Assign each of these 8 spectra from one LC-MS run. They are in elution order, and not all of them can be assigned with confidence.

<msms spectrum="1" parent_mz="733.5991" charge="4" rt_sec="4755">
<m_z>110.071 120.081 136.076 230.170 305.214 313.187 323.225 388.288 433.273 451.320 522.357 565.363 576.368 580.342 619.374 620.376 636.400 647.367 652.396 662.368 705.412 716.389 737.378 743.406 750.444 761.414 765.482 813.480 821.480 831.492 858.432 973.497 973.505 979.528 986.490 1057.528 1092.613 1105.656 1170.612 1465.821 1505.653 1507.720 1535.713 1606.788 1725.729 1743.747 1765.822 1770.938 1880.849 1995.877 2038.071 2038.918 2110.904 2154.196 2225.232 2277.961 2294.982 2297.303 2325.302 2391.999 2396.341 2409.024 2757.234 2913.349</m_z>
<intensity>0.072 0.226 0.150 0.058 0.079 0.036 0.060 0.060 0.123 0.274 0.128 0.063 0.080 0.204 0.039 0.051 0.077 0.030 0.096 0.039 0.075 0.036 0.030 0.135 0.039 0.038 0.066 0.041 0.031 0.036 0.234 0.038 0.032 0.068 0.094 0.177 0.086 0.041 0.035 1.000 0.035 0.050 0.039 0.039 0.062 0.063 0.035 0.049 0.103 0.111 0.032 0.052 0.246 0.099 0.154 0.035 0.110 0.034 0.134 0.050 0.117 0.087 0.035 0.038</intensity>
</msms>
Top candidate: unidentified

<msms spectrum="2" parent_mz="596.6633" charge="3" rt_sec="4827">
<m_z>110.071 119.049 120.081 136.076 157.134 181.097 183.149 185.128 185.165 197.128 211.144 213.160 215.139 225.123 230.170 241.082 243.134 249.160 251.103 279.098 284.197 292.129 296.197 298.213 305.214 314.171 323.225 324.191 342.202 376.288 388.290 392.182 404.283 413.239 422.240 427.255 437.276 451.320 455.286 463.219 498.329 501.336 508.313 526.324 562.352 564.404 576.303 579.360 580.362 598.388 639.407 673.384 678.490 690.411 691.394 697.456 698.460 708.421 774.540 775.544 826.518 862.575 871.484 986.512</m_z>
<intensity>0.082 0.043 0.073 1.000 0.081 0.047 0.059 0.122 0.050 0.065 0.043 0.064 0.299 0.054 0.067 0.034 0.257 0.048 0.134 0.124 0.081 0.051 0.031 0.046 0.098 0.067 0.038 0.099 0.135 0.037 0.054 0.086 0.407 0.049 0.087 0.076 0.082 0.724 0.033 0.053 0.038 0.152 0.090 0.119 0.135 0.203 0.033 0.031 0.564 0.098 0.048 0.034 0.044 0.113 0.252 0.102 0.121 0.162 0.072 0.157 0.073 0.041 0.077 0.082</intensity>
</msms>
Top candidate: ELVLALYDYQEK(tmtpro)
Confidence: 0.99
Alternative assignments: none found
Peak identities: immonium Y at 136.076 | internal LA-CO at 157.134 | internal LA at 185.128 | internal LV-CO at 185.165 | internal LV at 213.160 | a2+ at 215.139 | b2-H2O+ at 225.123 | b2+ at 243.134 | internal YD-CO at 251.103 | internal YD at 279.098 | internal VLA at 284.197 | internal YQ at 292.129 | internal LAL at 298.213 | cleaved tag at 305.214 | b3-H2O+ at 324.191 | b3+ at 342.202 | internal LYD at 392.182 | b4-H2O+ at 437.276 | y1+ at 451.320 | b4+ at 455.286 | internal ALYD at 463.219 | a5+ at 498.329 | b5-H2O+ at 508.313 | b5+ at 526.324 | y2-H2O+ at 562.352 | y2+ at 580.362 | b6+ at 639.407 | y3-H2O+ at 690.411 | y3-NH3+ at 691.394 | y3+ at 708.421 | y4+ at 871.484 | y5+ at 986.512

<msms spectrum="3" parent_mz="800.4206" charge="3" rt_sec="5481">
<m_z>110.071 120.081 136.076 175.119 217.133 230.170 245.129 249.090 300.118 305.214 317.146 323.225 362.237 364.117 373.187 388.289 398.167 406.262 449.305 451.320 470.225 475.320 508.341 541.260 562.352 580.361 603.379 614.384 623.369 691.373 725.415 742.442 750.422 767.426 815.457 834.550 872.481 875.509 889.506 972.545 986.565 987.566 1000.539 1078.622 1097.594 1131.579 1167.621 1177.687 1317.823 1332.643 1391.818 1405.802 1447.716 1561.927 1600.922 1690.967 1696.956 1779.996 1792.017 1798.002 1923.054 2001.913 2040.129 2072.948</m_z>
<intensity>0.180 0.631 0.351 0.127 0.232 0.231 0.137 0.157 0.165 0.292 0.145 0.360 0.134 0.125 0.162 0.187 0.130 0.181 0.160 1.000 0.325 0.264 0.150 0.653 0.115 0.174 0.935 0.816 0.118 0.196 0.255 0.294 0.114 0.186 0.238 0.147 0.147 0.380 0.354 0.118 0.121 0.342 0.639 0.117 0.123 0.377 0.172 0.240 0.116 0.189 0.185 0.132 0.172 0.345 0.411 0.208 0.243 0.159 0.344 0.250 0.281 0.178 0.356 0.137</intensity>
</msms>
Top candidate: M(ox)TDIMTEGITIVEDINK(tmtpro)R
Confidence: 0.90
Alternative assignments: none found
Peak identities: y1+ at 175.119 | b2+ at 249.090 | b3-CH4SO+ at 300.118 | cleaved tag at 305.214 | b3+ at 364.117 | y4+ at 834.550 | y6+ at 1078.622 | y7+ at 1177.687 | y9+ at 1391.818 | y11+ at 1561.927 | y12+ at 1690.967 | y13+ at 1792.017 | y14+ at 1923.054

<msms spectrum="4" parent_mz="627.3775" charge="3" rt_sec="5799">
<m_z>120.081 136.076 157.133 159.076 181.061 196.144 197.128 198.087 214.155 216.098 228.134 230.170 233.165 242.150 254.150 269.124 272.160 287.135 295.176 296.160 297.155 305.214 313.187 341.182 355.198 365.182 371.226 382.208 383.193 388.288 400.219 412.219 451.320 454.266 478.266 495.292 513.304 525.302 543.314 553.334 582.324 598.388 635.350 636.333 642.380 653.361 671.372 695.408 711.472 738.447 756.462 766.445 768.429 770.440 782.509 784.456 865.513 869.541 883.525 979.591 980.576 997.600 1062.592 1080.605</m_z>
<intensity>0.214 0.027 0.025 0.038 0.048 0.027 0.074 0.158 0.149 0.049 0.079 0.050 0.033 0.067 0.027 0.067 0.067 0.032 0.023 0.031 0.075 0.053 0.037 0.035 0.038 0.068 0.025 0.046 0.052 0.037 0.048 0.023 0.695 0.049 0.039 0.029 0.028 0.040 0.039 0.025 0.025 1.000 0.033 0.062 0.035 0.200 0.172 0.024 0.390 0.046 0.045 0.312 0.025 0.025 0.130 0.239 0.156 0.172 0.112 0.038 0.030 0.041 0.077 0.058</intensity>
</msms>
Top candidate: QIASLTGLVQSALFK(tmtpro)
Confidence: 0.99
Alternative assignments: none found
Peak identities: immonium F at 120.081 | internal AS at 159.076 | internal QS-H2O at 198.087 | a2+ at 214.155 | internal QS at 216.098 | internal VQ at 228.134 | b2+ at 242.150 | internal IAS-H2O at 254.150 | internal QSA-H2O at 269.124 | internal IAS at 272.160 | internal QSA at 287.135 | b3-H2O+ at 295.176 | b3-NH3+ at 296.160 | cleaved tag at 305.214 | b3+ at 313.187 | internal TGLV at 371.226 | b4-H2O+ at 382.208 | b4-NH3+ at 383.193 | b4+ at 400.219 | y1+ at 451.320 | b5-H2O+ at 495.292 | b5+ at 513.304 | y2+ at 598.388 | b7-H2O+ at 653.361 | b7+ at 671.372 | y3+ at 711.472 | a8+ at 756.462 | b8-H2O+ at 766.445 | y4+ at 782.509 | b8+ at 784.456 | b9-H2O+ at 865.513 | y5+ at 869.541 | b9+ at 883.525 | y6-H2O+ at 979.591 | y6-NH3+ at 980.576 | y6+ at 997.600 | b11-H2O+ at 1080.605

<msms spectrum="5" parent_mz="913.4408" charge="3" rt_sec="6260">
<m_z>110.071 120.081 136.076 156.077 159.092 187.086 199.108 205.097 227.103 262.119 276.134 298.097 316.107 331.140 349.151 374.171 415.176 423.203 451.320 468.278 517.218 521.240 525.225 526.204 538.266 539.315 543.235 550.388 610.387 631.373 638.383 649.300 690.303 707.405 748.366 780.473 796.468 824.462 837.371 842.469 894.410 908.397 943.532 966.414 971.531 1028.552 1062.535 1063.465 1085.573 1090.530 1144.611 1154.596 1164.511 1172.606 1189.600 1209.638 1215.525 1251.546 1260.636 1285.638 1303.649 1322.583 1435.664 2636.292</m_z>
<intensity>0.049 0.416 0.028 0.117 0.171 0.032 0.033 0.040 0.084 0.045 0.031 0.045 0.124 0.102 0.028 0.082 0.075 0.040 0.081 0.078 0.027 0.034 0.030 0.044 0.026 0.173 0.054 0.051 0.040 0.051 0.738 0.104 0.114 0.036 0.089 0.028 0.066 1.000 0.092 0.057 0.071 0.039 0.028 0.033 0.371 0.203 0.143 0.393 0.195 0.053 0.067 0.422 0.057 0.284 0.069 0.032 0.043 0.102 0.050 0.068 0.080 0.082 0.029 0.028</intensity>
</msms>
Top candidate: (tmtpro)-YAVWFGGSMLASTPEFFQVC(cam)H
Confidence: 0.99
Alternative assignments: none found
Peak identities: immonium H at 110.071 | immonium F at 120.081 | immonium Y at 136.076 | y1+ at 156.077 | immonium W at 159.092 | internal TP at 199.108 | internal FG at 205.097 | internal PE at 227.103 | internal FGG at 262.119 | internal FQ at 276.134 | y2-H2O+ at 298.097 | y2+ at 316.107 | internal FGGS at 349.151 | internal PEF at 374.171 | y3+ at 415.176 | internal FFQ at 423.203 | b1+ at 468.278 | internal PEFF at 521.240 | y4-H2O+ at 525.225 | y4-NH3+ at 526.204 | b2+ at 539.315 | y4+ at 543.235 | a3+ at 610.387 | b3+ at 638.383 | internal PEFFQ at 649.300 | y5+ at 690.303 | internal PEFFQV at 748.366 | a4+ at 796.468 | b4+ at 824.462 | y6+ at 837.371 | a5+ at 943.532 | y7+ at 966.414 | b5+ at 971.531 | b6+ at 1028.552 | y8+ at 1063.465 | b7+ at 1085.573 | a8+ at 1144.611 | b8-H2O+ at 1154.596 | y9+ at 1164.511 | b8+ at 1172.606 | y10+ at 1251.546 | b9-H2O+ at 1285.638 | b9+ at 1303.649 | y11+ at 1322.583 | y12+ at 1435.664

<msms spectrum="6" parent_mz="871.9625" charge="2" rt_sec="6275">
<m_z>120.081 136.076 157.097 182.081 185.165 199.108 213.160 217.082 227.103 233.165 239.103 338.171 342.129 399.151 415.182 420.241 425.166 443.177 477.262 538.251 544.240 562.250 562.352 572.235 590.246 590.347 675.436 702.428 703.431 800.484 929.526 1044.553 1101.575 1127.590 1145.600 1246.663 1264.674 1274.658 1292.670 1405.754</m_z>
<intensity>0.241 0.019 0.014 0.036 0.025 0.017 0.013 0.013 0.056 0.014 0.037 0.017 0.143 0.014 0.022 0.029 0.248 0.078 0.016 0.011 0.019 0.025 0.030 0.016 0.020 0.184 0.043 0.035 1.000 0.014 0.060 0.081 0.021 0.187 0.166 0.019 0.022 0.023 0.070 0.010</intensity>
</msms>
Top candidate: (tmtpro)-DGLLPEDTFIVGY
Confidence: 0.99
Alternative assignments: none found
Peak identities: immonium F at 120.081 | immonium Y at 136.076 | internal VG at 157.097 | y1+ at 182.081 | internal IV-CO at 185.165 | internal PE-CO at 199.108 | internal IV at 213.160 | internal DT at 217.082 | internal PE at 227.103 | y2+ at 239.103 | y3+ at 338.171 | internal PED at 342.129 | b1+ at 420.241 | internal PEDT at 443.177 | b2+ at 477.262 | a3+ at 562.352 | internal PEDTF at 590.246 | b3+ at 590.347 | a4+ at 675.436 | b4+ at 703.431 | b5+ at 800.484 | b6+ at 929.526 | b7+ at 1044.553 | b8-H2O+ at 1127.590 | b8+ at 1145.600 | a9+ at 1264.674 | b9-H2O+ at 1274.658 | b9+ at 1292.670 | b10+ at 1405.754

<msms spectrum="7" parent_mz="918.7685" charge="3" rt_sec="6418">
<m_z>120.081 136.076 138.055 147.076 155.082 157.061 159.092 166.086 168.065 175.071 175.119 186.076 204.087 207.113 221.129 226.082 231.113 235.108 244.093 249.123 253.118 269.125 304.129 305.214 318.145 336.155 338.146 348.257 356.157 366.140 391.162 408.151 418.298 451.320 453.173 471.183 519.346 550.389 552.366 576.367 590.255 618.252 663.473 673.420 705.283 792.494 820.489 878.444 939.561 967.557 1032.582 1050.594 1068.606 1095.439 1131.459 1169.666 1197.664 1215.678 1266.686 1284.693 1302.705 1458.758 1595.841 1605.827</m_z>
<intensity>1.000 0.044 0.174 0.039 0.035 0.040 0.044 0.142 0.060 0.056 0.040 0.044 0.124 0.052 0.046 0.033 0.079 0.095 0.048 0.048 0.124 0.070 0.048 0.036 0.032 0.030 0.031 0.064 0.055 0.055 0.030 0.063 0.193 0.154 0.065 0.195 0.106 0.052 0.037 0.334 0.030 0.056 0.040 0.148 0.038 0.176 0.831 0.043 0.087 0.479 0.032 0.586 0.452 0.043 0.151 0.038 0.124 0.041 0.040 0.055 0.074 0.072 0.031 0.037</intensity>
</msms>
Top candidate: (tmtpro)-LTGPFFTFSSSFPGNSDFSSSSF
Confidence: 0.99
Alternative assignments: none found
Peak identities: immonium F at 120.081 | internal SS-CO at 147.076 | internal GP at 155.082 | internal SS-H2O at 157.061 | y1+ at 166.086 | internal SS at 175.071 | internal FT-CO at 221.129 | internal FT-H2O at 231.113 | y2-H2O+ at 235.108 | internal FT at 249.123 | y2+ at 253.118 | internal PGN at 269.125 | cleaved tag at 305.214 | internal TFS-H2O at 318.145 | internal TFS at 336.155 | internal PGNS at 356.157 | b1+ at 418.298 | internal PGNSD at 471.183 | b2+ at 519.346 | b3+ at 576.367 | internal PGNSDF at 618.252 | b4+ at 673.420 | a5+ at 792.494 | b5+ at 820.489 | a6+ at 939.561 | b6+ at 967.557 | b7-H2O+ at 1050.594 | b7+ at 1068.606 | y11+ at 1131.459 | b8-H2O+ at 1197.664 | b8+ at 1215.678 | b9-H2O+ at 1284.693 | b9+ at 1302.705 | b11-H2O+ at 1458.758 | b12-H2O+ at 1605.827

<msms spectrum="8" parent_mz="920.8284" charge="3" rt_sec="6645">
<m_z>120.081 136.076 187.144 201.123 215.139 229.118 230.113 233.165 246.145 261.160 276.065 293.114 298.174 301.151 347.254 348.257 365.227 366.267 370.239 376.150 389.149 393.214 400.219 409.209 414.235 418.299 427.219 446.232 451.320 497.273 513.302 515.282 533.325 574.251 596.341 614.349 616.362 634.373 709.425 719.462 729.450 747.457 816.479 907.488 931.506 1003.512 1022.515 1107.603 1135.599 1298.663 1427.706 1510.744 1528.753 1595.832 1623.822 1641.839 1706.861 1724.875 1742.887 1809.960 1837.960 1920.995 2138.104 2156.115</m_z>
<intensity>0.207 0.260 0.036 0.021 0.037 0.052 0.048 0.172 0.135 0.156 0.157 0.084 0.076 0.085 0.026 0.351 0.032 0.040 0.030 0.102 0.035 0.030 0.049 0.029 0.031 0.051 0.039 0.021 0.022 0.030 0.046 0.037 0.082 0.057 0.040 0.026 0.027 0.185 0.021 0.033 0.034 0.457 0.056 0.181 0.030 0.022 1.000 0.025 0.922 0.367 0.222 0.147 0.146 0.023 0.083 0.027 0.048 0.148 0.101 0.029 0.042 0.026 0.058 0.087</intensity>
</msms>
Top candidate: (tmtpro)-LDTLC(cam)DLYETLTITQAVIFLN
Confidence: 0.90
Alternative assignments: (tmtpro)-LDTLC(cam)DLYETLTITQAVIFIN 0.10
I/L variants: identical fragment masses.
Peak identities under the best match: immonium F at 120.081 | immonium Y at 136.076 | internal TL-CO at 187.144 | internal TL at 215.139 | y2-NH3+ at 229.118 | internal TQ at 230.113 | internal IF-CO at 233.165 | y2+ at 246.145 | internal IF at 261.160 | internal C(cam)D at 276.065 | internal YE at 293.114 | internal TQA at 301.151 | internal LC(cam)D at 389.149 | y3+ at 393.214 | internal TQAV at 400.219 | internal ITQA at 414.235 | b1+ at 418.299 | b2+ at 533.325 | b3-H2O+ at 616.362 | b3+ at 634.373 | a4+ at 719.462 | b4-H2O+ at 729.450 | b4+ at 747.457 | b5+ at 907.488 | b6+ at 1022.515 | a7+ at 1107.603 | b7+ at 1135.599 | b8+ at 1298.663 | b9+ at 1427.706 | b10-H2O+ at 1510.744 | b10+ at 1528.753 | b11-H2O+ at 1623.822 | b11+ at 1641.839 | b12-H2O+ at 1724.875 | b12+ at 1742.887 | b13-H2O+ at 1837.960 | b16-H2O+ at 2138.104 | b16+ at 2156.115

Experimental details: The sample originates from Rattus norvegicus. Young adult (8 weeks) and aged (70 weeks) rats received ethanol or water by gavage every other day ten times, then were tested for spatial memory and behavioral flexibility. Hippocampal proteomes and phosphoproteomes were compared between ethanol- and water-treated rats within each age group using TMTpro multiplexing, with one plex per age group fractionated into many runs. Recorded for this sample: material: hippocampus; time: young adult (8 weeks old at start); tmt mix: ethanol gavage and water gavage rats; fraction: 19. Proteins were cut into peptides with trypsin. Spectra from Q Exactive HF.